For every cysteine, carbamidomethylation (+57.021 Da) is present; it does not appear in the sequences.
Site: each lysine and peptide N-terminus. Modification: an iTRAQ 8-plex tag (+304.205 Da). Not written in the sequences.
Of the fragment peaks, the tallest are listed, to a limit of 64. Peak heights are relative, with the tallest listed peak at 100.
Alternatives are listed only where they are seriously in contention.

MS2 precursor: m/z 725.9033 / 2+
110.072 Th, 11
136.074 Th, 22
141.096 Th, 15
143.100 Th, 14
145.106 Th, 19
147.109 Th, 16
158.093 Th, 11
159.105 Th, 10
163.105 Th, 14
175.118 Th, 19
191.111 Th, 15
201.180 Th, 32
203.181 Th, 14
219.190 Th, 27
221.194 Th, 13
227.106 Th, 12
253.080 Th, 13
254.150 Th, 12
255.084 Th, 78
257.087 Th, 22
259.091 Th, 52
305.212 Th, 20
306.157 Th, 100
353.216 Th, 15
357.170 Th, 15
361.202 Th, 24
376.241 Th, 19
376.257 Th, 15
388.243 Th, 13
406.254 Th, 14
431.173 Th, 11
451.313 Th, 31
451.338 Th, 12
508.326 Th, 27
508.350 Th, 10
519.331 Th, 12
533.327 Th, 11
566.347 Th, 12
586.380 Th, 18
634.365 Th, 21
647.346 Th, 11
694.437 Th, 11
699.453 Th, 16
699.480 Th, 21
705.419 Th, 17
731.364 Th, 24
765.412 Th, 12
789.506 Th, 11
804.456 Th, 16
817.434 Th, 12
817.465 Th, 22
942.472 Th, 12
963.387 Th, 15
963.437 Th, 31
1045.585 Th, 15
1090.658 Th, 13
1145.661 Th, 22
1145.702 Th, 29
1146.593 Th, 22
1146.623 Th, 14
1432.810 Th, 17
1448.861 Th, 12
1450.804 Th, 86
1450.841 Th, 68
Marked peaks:
m/z 175.118: y1
m/z 306.157: y2
m/z 647.346: y5
m/z 817.465: y7
m/z 1045.585: y9
m/z 406.254: b1
m/z 519.331: b2
m/z 634.365: b3
m/z 705.419: b4
m/z 804.456: b5
m/z 1145.661: b8
m/z 158.093: y1-NH3
m/z 1450.804: precursor
m/z 305.212: tag ion
Candidate peptides:
- TLDAVLLN[+0.9840]MR | 0.99
Modifications: deamidation on N8; Calculated mass: 1449.8168 Da; Precursor error: -17.1 ppm; Explained intensity: 28%; Bonds covered: 7 of 9; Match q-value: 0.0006; Order not fixed by the main ion series: L6-N8

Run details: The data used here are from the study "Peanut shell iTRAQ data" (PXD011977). The sample was sourced from Arachis hypogaea. Experimental condition: run type: fraction series; material: shell; extract: high-pH reversed-phase peptide fraction; itraq channels: mixed treatment conditions. The protein sample was treated with trypsin for digestion. Recorded on TripleTOF 5600.